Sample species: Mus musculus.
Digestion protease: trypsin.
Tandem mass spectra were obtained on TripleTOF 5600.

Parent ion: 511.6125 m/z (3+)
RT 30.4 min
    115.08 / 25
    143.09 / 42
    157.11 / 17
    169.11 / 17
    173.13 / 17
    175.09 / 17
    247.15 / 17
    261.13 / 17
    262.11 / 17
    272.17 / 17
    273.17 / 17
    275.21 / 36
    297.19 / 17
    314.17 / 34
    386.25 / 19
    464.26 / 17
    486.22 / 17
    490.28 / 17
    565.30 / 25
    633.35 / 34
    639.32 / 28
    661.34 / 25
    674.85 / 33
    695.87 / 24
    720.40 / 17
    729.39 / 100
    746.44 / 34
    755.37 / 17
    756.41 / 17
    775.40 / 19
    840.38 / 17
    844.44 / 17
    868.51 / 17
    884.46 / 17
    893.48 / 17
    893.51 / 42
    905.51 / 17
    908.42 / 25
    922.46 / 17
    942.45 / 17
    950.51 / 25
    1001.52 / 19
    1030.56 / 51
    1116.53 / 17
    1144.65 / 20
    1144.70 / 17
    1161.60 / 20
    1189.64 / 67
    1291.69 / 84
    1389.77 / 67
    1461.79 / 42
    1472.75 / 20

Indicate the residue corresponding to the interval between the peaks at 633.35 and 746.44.
The spacing of 113.09 matches leucine or isoleucine (L/I), whose residue mass is 113.08.

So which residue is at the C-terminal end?
K = lysine.

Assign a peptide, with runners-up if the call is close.
1. AAVFNHFISDGVKK (secure)

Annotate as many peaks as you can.
115.08 → a2
275.21 → y2
464.26 → y12(3+)
633.35 → y6
695.87 → y12(2+)
746.44 → y7
893.51 → y8
1030.56 → y9
1291.69 → y11
1461.79 → y13